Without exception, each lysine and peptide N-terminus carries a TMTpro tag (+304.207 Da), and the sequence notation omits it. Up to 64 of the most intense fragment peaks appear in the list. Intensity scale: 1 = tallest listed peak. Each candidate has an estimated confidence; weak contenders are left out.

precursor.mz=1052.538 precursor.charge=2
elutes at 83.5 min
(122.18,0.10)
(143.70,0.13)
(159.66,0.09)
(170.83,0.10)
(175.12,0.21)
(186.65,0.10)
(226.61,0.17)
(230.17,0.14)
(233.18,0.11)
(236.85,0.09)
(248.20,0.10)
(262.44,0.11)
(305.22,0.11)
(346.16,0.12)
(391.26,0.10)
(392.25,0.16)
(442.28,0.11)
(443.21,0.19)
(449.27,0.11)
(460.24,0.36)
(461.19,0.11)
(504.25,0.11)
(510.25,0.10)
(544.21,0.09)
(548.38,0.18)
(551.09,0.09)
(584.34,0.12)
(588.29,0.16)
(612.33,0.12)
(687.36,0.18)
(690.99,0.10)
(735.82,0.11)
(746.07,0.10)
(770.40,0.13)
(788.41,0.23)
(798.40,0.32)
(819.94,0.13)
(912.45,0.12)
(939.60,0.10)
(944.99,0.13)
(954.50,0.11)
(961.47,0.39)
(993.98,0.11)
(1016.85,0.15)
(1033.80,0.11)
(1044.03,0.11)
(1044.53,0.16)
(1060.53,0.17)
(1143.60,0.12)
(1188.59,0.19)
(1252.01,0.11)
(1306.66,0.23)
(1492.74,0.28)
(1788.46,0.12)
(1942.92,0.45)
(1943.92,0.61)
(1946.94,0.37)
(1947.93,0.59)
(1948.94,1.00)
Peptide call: SGYGEYVQQTVQPGMR
How sure: 99%
Mods: only the fixed ones | Molecular formula: C85[13C]7H143N23[15N]2O29S | Monoisotopic mass: 2103.0380 Da | Explained intensity: 39%
Peak identities:
175.12  y1 +R
460.24  y4 +PGM
588.29  y5 +Q
687.36  y6 +V
788.41  y7 +T
1044.53  y9 +QQ
1143.60  y10 +V
1306.66  y11 +Y
1492.74  y13 +GE
392.25  b1 +S
449.27  b2 +G
612.33  b3 +Y
798.40  b5 +GE
961.47  b6 +Y
1060.53  b7 +V
1188.59  b8 +Q
346.16  y3-17
443.21  y4-17
770.40  y7-18
584.34  a3
1044.03  precursor-17^2
305.22  tag ion

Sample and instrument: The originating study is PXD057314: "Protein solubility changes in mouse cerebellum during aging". The sample derives from Mus musculus. The protease here was trypsin. Mass spectrometer: Orbitrap Exploris 480. Fragmentation method: HCD.